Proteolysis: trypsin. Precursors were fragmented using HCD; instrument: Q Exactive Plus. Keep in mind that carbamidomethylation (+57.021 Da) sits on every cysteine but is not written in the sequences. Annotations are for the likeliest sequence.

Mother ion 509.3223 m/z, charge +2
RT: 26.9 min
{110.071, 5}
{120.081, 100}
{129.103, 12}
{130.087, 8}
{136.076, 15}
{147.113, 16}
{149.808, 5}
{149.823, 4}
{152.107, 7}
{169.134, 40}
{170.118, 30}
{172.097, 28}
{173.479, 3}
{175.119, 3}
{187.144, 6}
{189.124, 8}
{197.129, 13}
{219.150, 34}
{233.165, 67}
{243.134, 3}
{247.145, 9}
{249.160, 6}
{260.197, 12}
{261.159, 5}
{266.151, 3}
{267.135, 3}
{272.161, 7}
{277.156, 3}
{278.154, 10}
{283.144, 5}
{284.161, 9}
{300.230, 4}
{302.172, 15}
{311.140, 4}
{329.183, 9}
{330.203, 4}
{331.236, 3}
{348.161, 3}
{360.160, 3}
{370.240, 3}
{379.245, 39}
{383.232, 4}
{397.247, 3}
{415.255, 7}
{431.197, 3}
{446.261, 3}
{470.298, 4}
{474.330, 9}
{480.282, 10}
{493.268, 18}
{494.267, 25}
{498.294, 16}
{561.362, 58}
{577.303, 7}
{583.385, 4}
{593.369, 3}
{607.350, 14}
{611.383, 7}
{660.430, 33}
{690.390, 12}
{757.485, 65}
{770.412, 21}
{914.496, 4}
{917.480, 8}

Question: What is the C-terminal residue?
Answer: That is lysine (K).

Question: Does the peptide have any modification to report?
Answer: Yep: hydroxyisobutyrylation on K6.

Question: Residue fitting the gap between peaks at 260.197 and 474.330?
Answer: Subtraction gives 214.133, which matches the residue mass of lysine (K) with hydroxyisobutyrylation (214.132).

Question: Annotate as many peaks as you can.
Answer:
m/z 147.113: y1
m/z 260.197: y2
m/z 474.330: y3
m/z 561.362: y4
m/z 660.430: y5
m/z 757.485: y6
m/z 379.245: y6^2
m/z 261.159: b2
m/z 129.103: y1-18
m/z 130.087: y1-17
m/z 370.240: y6-18^2
m/z 233.165: a2
m/z 169.134: int(PV-28)
m/z 197.129: int(PV)
m/z 266.151: int(PVS-18)
m/z 284.161: int(PVS)
m/z 302.172: int(SK[hydroxyisobutyryl])
m/z 397.247: int(IPVS)
m/z 415.255: int(SK[hydroxyisobutyryl]L)
m/z 498.294: int(PVSK[hydroxyisobutyryl])
m/z 120.081: immonium F

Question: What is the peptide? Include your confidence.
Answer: FIPVSK[hydroxyisobutyryl]LK
Probability: 90%

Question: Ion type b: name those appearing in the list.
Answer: b2.

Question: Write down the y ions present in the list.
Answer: y1, y2, y3, y4, y5 and y6.

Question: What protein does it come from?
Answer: Protein YIF1B (Yif1b, Q9CX30), residues 100 to 107.